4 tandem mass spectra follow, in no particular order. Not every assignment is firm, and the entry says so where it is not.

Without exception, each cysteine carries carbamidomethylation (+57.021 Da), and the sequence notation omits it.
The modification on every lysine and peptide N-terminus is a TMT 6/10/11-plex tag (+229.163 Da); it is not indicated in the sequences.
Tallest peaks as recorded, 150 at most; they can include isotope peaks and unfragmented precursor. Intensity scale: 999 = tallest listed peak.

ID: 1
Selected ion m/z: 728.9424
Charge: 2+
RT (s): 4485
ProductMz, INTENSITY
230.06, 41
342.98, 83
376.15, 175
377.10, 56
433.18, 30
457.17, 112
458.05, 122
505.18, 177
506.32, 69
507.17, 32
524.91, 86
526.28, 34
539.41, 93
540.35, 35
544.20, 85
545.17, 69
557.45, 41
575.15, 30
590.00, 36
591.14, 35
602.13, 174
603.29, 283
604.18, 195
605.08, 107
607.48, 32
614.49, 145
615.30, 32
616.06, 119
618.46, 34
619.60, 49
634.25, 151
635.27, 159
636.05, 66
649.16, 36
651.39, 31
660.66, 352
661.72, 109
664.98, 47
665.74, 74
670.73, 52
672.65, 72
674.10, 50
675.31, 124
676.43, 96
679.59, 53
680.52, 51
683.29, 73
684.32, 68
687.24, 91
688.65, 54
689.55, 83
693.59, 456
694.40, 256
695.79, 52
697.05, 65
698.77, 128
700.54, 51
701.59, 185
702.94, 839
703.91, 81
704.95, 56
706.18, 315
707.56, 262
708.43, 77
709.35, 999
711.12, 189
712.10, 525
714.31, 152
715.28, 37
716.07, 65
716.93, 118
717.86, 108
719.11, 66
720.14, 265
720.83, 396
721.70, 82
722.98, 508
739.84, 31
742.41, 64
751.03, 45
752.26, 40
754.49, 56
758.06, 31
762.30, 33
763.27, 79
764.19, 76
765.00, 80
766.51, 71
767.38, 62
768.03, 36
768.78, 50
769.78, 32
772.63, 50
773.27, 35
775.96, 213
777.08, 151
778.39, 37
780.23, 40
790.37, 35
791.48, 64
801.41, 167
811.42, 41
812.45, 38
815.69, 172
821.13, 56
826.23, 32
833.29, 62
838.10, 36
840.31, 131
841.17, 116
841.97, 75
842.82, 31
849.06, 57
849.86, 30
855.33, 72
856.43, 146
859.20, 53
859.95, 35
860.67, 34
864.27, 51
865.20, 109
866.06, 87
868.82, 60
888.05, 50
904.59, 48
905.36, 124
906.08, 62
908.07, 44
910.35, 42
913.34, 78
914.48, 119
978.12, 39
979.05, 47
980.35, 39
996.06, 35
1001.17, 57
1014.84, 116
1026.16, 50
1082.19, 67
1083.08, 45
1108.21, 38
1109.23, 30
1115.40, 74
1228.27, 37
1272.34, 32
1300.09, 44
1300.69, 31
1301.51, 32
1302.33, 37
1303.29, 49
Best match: LNSPLTPEK - 55% or other - 45%
Ions assigned: y4 = 702.94 | precursor-NH3²⁺ = 720.83 | y2 = 505.18 | y1 = 376.15 | y3 = 602.13 | b2 = 457.17 | b3 = 544.20 | b1 = 342.98 | y4+i = 703.91 | y6 = 913.34 | b6 = 855.33 | y2+i = 506.32 | y1+i = 377.10

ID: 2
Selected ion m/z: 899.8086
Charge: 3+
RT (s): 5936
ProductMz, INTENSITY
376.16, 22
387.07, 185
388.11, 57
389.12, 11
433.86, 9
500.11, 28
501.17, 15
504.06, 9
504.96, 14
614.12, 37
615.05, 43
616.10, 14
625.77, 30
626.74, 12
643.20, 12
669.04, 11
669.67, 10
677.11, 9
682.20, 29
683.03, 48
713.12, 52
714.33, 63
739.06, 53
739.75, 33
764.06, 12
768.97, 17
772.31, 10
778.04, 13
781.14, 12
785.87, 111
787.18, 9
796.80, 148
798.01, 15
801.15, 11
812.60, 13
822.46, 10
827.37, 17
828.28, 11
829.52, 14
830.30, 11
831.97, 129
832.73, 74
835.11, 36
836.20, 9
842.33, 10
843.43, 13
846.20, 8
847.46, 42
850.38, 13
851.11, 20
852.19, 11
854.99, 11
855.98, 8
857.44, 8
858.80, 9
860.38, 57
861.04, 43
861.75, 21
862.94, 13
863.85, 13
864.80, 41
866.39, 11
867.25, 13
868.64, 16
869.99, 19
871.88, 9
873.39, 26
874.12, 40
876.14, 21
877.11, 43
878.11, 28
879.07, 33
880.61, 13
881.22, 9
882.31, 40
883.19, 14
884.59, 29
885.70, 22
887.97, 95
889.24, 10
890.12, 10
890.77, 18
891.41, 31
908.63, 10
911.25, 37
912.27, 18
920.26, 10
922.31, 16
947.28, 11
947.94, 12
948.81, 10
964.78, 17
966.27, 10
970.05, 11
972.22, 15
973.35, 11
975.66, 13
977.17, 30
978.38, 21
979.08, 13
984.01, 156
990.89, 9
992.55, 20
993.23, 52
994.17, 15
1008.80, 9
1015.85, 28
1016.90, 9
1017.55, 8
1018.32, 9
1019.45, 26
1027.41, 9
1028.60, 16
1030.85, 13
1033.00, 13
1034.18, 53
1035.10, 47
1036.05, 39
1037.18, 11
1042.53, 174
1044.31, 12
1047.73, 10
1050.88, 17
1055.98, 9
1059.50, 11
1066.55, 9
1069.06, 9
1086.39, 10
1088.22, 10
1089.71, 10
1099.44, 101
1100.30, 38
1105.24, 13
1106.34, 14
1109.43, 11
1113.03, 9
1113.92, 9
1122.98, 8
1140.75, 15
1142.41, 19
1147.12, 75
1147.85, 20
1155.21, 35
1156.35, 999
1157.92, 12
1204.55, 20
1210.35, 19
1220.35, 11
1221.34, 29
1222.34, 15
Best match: EGHIEIVQDLLDAGTYVNIPDR at M+1 - 90%
Mods: only the fixed ones
Theoretical neutral mass: 2695.4020 Da
Intensity explained: 24%
Ions assigned: y3 = 387.07 | b17²⁺ = 1042.53 | b16-NH3²⁺ or b16-H2O²⁺ = 984.01 | b12²⁺ = 796.80 | b13²⁺ = 831.97 | b18²⁺ = 1099.44 | b14²⁺ = 860.38 | y9 = 1034.18 | y6 = 713.12 | y5 = 614.12 | y8 = 977.17 | y18²⁺ = 1015.85 | y4 = 500.11 | y7 = 876.14

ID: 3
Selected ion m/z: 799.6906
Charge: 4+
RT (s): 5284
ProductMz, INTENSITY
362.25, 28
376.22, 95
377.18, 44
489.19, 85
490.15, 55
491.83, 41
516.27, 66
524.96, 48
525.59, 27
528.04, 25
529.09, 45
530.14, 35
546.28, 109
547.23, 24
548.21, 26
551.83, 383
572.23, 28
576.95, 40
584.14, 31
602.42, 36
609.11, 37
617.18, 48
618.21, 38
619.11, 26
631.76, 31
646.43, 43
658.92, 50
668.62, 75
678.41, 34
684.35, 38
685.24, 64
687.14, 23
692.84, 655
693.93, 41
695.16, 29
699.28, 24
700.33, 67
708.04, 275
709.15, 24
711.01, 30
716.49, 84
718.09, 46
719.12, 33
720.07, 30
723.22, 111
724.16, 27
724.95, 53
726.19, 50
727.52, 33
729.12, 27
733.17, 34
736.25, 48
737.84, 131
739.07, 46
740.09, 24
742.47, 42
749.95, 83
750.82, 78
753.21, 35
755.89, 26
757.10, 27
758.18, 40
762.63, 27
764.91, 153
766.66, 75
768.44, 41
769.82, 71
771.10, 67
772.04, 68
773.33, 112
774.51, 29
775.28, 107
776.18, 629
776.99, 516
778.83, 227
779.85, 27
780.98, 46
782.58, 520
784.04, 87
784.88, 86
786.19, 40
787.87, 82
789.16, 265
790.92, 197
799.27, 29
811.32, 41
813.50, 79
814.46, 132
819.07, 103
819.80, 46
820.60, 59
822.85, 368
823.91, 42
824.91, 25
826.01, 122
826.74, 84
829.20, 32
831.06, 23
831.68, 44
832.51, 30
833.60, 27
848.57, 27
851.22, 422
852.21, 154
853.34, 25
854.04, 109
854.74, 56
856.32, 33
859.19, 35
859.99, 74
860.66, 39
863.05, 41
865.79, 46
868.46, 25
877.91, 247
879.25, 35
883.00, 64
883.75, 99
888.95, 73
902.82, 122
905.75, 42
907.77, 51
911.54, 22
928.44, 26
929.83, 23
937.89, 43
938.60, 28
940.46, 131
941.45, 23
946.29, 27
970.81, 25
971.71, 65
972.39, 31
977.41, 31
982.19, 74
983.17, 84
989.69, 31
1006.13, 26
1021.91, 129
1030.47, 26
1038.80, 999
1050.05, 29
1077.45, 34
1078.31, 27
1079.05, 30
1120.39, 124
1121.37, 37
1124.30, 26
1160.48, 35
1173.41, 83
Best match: S[Phospho]VIEIPTAPVDNVPSAESKPQIPIR - 35% or SVIEIPT[Phospho]APVDNVPSAESKPQIPIR - 20% or other - 45%
The fragments leave the site open.
Ions assigned for the first candidate: y17²⁺ = 1038.80 | y17³⁺ = 692.84 | y12²⁺ = 776.18 | y20³⁺ = 782.58 | b5 = 851.22 | b13²⁺ = 822.85 | b5+i = 852.21 | y15²⁺ = 940.46 | b8 = 1120.39 | y13²⁺ = 826.01 | b12²⁺ = 773.33 | y6 = 723.22 | precursor-H3PO4⁴⁺ = 775.28 | y18³⁺ or b11²⁺ = 716.49 | y20²⁺ = 1173.41 | b8+i = 1121.37 | y6+i = 724.16

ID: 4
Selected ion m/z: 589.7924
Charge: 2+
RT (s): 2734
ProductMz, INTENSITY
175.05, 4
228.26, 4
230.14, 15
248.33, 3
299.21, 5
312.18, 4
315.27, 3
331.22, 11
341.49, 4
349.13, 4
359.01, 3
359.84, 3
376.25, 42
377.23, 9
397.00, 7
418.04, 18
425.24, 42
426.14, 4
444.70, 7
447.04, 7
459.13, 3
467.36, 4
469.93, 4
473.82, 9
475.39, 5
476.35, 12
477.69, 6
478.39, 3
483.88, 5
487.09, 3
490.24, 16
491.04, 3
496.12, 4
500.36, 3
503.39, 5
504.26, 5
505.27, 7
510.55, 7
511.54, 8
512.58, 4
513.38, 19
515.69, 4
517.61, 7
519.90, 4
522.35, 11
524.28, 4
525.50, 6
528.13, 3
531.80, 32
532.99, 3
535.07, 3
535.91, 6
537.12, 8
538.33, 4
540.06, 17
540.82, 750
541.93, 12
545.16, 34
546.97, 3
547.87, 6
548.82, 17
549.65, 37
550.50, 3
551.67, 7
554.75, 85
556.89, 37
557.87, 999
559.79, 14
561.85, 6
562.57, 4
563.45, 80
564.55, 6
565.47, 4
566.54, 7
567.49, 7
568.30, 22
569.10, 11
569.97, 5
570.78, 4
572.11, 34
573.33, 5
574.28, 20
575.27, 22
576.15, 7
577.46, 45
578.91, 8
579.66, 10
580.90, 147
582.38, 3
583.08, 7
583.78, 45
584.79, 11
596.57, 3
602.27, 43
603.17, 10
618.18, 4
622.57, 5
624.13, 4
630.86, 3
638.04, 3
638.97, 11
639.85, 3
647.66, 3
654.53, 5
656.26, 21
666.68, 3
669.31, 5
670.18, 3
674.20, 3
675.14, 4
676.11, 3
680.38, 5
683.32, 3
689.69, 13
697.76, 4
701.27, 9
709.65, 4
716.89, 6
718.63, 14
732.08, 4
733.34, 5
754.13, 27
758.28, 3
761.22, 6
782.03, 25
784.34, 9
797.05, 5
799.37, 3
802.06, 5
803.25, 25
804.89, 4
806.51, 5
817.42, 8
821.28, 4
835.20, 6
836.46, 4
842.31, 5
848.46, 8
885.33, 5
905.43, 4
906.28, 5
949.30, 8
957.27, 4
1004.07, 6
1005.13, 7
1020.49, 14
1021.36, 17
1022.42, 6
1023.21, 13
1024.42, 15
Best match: not identified

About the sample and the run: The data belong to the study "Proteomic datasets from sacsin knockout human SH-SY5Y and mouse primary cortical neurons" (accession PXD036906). Sample species: Mus musculus. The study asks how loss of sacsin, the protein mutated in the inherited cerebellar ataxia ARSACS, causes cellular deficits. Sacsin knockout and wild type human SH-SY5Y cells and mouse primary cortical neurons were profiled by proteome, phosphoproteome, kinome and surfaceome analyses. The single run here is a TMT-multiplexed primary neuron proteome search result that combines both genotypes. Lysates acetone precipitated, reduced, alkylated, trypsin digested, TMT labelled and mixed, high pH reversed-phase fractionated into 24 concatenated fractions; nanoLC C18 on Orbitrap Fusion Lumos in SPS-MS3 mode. Digest: trypsin. Fragmentation method: CID. The fragment scans are low resolution (about ±0.5 m/z).